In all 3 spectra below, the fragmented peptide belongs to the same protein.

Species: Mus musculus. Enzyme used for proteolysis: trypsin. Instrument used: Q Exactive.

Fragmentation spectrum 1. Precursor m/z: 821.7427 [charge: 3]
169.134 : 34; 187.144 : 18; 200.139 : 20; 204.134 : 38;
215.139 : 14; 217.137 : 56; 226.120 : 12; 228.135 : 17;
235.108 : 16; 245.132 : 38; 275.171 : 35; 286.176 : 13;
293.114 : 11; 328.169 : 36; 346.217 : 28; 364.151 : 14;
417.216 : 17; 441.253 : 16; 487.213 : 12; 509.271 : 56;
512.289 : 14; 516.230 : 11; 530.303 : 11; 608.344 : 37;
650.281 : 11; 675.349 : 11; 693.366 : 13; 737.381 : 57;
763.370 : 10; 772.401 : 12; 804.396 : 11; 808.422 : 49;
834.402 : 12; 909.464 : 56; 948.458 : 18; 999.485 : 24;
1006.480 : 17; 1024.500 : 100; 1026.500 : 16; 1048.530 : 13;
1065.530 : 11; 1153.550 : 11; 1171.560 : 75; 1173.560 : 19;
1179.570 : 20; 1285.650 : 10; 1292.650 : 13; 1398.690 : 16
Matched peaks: y(2) +GK 204.134; y(3) +A 275.171; y(5) +YA 509.271; y(6) +V 608.344; y(7) +E 737.381; y(8) +A 808.422; y(9) +T 909.464; y(10) +D 1024.500; y(11) +F 1171.560; y(13) +NL 1398.690; b(2) +LM 245.132; b(5) +TIA 530.303; b(6) +Y 693.366; b(10) 1065.530; b(11) +N 1179.570; b(12) +L 1292.650; y(10)-H2O 1006.480; y(11)-H2O 1153.550; b(3)-H2O 328.169; b(4)-H2O 441.253; b(5)-H2O 512.289; b(6)-H2O 675.349; b(7)-H2O 804.396; b(9)-H2O 948.458; a(2) 217.137; internal-TI-CO 187.144; internal-NL-CO 200.139; internal-TI 215.139; internal-NL 228.135; internal-AY 235.108; internal-TIA 286.176; internal-YE 293.114; internal-AYE 364.151; internal-MTIA 417.216
Putative IDs: {"LMTIAYESGVNLFDTAEVYAAGK": "99%"}

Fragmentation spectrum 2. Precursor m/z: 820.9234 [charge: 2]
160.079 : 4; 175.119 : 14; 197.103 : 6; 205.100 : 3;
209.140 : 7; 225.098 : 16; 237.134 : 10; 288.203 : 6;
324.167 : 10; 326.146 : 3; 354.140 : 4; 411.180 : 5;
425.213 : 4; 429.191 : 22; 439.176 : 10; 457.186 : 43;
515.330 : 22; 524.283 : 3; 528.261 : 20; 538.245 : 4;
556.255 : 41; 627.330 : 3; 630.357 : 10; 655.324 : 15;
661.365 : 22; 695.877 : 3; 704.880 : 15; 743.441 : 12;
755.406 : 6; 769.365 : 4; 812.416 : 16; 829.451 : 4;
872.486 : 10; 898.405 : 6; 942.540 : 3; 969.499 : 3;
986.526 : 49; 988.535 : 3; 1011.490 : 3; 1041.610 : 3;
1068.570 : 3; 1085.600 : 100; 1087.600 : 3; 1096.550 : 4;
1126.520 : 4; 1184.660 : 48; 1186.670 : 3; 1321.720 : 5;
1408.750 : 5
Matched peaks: y(1) +R 175.119; y(2) +L 288.203; y(4) +NI 515.330; y(5) +D 630.357; y(6) +I 743.441; y(7) +E 872.486; y(8) +N 986.526; y(9) +V 1085.600; y(10) +V 1184.660; y(11) +H 1321.720; y(11)(2+) 661.365; y(12) +S 1408.750; y(12)(2+) 704.880; y(13)(2+) +T 755.406; b(4) 457.186; b(5) +V 556.255; b(6) +V 655.324; b(7) +N 769.365; b(8) +E 898.405; b(9) +I 1011.490; b(10) +D 1126.520; y(8)-NH3 969.499; y(9)-NH3 1068.570; y(12)-H2O(2+) 695.877; b(4)-H2O 439.176; b(5)-H2O 538.245; a(2) 205.100; a(4) 429.191; a(5) 528.261; a(6) 627.330; precursor-NH3(2+) 812.416; internal-SH-CO 197.103; internal-HV-CO 209.140; internal-SH 225.098; internal-HV 237.134; internal-SHV 324.167; internal-TSH 326.146; internal-TSHV 425.213
Putative IDs: {"MTSHVVNEIDNILR": "99%"}

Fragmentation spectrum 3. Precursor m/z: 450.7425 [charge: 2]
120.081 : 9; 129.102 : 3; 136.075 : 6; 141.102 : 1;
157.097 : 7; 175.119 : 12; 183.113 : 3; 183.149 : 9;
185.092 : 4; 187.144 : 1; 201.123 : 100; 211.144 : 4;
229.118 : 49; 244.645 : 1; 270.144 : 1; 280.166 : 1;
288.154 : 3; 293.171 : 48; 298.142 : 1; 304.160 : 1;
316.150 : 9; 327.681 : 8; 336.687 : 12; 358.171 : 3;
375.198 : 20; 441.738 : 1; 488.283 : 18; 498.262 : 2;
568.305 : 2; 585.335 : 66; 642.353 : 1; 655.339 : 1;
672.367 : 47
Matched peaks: y(1) +R 175.119; y(2) +E 304.160; y(3) +A 375.198; y(4) +I 488.283; y(4)(2+) 244.645; y(5) +P 585.335; y(5)(2+) 293.171; y(6) +S 672.367; y(6)(2+) 336.687; b(2) +DL 229.118; b(3) +S 316.150; y(3)-NH3 358.171; y(5)-NH3 568.305; y(6)-NH3 655.339; y(6)-H2O(2+) 327.681; b(3)-H2O 298.142; a(2) 201.123; a(3) 288.154; precursor-H2O(2+) 441.738; internal-SP-CO 157.097; internal-PI-CO 183.149; internal-SP 185.092; internal-PI 211.144
Putative IDs: {"DLSPIAER": "99%"}

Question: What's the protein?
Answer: Voltage-gated potassium channel subunit beta-1 (Kcnab1, P63143).

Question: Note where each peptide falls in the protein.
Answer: LMTIAYESGVNLFDTAEVYAAGK (106-128), DLSPIAER (325-332), MTSHVVNEIDNILR (377-390).

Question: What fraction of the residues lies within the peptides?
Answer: Of 401 residues, they cover 45 (11%).